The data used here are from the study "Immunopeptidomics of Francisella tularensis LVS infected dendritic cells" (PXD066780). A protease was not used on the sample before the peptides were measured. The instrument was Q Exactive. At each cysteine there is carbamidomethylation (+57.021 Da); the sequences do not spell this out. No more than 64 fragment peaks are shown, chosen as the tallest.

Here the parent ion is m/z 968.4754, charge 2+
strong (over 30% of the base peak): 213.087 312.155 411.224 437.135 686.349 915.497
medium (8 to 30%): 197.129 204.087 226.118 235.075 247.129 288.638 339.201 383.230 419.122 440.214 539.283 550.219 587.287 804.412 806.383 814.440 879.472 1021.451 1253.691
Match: VPDVQFKTPQISM[Oxidation]SDID
Match confidence: confident, 99%
Other contenders: none in contention
Mods: oxidation on M13 | Chemical formula: C84H134N20O30S | Calculated mass: 1934.9295 Da | Error: +3.5 ppm | Intensity explained: 82% | Protein match: AHNAK nucleoprotein (Ahnak, E9Q616) | Location: 4287-4303 | Precursor neutral mass: 1934.936 Da | Order not fixed by the main ion series: V1-P2, P9-I11, S12-D15, I16-D17
Marked peaks: 247.129: y2, 1021.451: y9, 197.129: b2, 312.155: b3, 411.224: b4, 539.283: b5, 686.349: b6, 814.440: b7, 915.497: b8, 1253.691: b11, 383.230: a4, 213.087: internal PD, 226.118: internal PQ, 235.075: internal SM[Oxidation], 339.201: internal PQI, 437.135: internal SM[Oxidation]SD, 440.214: internal PDVQ, 587.287: internal PDVQF